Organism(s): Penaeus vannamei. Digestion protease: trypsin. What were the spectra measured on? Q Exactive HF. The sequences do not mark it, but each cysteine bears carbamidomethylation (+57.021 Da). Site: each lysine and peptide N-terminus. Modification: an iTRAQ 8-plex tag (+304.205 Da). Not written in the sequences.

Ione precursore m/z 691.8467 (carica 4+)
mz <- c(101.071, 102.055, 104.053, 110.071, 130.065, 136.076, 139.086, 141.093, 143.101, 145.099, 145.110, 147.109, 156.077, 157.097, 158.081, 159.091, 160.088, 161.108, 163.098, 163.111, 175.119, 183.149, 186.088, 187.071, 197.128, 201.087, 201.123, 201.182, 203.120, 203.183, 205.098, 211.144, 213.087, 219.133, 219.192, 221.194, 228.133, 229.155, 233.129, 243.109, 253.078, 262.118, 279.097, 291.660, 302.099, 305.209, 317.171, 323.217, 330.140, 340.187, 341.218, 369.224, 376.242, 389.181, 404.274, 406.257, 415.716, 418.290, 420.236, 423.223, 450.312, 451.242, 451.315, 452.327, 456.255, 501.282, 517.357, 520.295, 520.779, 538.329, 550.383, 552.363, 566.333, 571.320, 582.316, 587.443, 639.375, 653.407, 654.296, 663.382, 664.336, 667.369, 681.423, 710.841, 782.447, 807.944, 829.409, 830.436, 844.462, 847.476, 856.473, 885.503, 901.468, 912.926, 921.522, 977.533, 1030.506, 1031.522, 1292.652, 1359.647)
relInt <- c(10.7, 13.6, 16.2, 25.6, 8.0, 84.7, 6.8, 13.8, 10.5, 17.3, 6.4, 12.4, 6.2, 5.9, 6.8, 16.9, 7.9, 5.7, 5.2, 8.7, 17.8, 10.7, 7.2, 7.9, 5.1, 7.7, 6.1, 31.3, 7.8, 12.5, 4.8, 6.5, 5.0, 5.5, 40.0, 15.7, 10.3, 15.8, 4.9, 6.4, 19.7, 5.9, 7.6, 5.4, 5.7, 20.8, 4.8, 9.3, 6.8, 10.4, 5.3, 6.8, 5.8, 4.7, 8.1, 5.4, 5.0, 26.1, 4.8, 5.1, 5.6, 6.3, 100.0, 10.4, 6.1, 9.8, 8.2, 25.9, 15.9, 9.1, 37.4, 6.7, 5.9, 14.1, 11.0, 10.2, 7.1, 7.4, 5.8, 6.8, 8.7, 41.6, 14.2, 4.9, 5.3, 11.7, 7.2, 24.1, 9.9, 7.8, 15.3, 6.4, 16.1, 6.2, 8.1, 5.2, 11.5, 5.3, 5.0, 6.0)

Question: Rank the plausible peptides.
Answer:
#1 TNFYAESGGQIYDEGFMVK | secure

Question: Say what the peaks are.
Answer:
  451.32 y1
  136.08 Imm-Y
  667.37 b3
  550.38 y2
  520.30 b2
  830.44 b4
  305.21 whole tag
  104.05 Imm-M
  901.47 b5
  681.42 y3
  102.06 Imm-E
  1030.51 b6
  101.07 Imm-Q
  639.38 a3
  330.14 int(SGGQ)
  243.11 int(GGQ)
  885.50 y5
  1359.65 b10
  302.10 int(DEG)
  406.26 b1
  341.22 y3++
  1292.65 y8

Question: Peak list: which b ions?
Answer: b1, b2, b3, b4, b5, b6 and b10.